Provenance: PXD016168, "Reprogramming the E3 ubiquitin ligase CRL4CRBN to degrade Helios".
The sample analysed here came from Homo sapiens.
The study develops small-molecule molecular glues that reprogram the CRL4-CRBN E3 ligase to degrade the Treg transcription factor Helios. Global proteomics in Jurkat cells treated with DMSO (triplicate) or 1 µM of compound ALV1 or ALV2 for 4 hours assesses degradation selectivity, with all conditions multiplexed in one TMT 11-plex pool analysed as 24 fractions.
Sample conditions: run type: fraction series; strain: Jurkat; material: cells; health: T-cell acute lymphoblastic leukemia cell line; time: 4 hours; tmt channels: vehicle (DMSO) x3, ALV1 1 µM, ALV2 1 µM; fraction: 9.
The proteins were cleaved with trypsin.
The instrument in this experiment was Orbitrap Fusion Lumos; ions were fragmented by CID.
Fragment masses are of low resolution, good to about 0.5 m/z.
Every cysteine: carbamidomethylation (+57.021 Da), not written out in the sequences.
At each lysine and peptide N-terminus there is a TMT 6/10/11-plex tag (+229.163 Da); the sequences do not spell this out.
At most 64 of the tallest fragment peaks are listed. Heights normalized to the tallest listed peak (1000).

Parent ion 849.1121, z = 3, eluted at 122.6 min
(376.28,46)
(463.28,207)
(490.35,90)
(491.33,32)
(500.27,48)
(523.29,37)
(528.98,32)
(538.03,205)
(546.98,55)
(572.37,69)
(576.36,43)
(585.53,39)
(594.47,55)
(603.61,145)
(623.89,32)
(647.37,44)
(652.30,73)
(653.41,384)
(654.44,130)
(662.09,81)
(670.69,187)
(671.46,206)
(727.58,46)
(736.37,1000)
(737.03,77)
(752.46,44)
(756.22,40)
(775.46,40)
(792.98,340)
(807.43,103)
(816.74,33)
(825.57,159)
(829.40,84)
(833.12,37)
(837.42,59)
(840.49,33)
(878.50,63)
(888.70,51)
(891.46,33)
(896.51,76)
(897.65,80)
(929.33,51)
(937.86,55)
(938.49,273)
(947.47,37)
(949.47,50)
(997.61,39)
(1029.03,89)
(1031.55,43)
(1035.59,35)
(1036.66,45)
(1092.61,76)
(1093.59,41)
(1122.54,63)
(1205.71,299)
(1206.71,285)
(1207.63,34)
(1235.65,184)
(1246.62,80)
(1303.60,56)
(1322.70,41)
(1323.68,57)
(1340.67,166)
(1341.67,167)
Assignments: 376.28 y1+ | 490.35 y2+ | 653.41 y3+ | 752.46 y4+ | 896.51 y6+ | 997.61 y7+ | 1340.67 y10+ | 670.69 y10++ | 727.58 y11++ | 572.37 b4+ | 1035.59 b9+ | 1092.61 b10+ | 546.98 b10++ | 1205.71 b11+ | 603.61 b11++ | 825.57 b15++ | 897.65 b17++ | 878.50 y6-H2O+ | 1322.70 y10-H2O+ | 1323.68 y10-NH3+ | 662.09 y10-H2O++ | 538.03 b10-H2O++ | 491.33 y2+ M+1 | 654.44 y3+ M+1 | 1093.59 b10+ M+1 | 1206.71 b11+ M+1 | 1341.67 y10+ M+1
Possible identities: {"GVSVSSSTTGLPDMTGSVYNK": "very strong"}
Chemical formula: C103[13C]8H183N25[15N]2O38S; Monoisotopic mass: 2544.3147 Da; Backbone bonds with an ion: 10 of 20; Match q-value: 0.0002; Protein: Ubiquitin-associated protein 2 (UBAP2, Q5T6F2); Stretches of unproven order: G1-V4, S5-T9, P12-M14, G16-S17